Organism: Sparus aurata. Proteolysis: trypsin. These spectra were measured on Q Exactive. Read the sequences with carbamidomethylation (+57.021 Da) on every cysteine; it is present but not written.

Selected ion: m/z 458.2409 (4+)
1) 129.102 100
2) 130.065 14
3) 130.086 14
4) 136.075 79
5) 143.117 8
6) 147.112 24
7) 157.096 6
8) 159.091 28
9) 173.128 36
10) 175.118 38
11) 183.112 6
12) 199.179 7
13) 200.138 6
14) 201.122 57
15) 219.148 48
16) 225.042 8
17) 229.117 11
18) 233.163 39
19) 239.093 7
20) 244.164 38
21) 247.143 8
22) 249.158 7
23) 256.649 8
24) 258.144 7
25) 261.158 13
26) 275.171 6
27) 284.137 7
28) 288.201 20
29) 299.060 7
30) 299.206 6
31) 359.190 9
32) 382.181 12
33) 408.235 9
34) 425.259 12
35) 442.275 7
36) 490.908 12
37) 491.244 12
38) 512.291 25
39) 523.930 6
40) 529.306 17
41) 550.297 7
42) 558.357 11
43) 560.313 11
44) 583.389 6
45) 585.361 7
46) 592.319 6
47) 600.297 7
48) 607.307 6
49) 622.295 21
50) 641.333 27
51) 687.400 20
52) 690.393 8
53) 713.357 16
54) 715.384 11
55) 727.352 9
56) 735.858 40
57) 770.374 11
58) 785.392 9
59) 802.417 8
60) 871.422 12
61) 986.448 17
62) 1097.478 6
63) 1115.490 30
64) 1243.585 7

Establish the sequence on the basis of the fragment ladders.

Since the precursor at m/z 458.2409 has charge 4+, its neutral mass is 1828.934 Da.

We read the y series from the C-terminus, starting from water plus a proton (19.018):
y1 175.118: +156.100 = R
y2 288.201: +113.083 = L/I
y3 425.259: +137.058 = H
y4 512.291: +87.032 = S
y5 641.333: +129.042 = E
y6 770.374: +129.041 = E
y7 871.422: +101.048 = T
y8 986.448: +115.026 = D
y9 1115.490: +129.042 = E
y10 1243.585: +128.095 = K
Step from the final y ion to the whole peptide (MH+): 586.36 = unidentified residues

Partial sequence: (586.36 Da)KEDTEESHLR. Read L as L or I.

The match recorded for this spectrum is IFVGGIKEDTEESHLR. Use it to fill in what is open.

586.36 = IFVGGI (calculated 586.348)
Whole peptide: calculated 1828.932 Da, measured 1828.934.

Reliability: high, 99%
Peak annotations:
175.118 y1
288.201 y2
425.259 y3
512.291 y4
256.649 y4^2+
641.333 y5
770.374 y6
871.422 y7
986.448 y8
1115.490 y9
1243.585 y10
622.295 y10^2+
735.858 y13^2+
490.908 y13^3+
785.392 y14^2+
523.930 y14^3+
261.158 b2
408.235 y3-NH3
1097.478 y9-H2O
727.352 y13-NH3^2+
233.163 a2
299.206 internal-GIK
491.244 y13^3+ 13C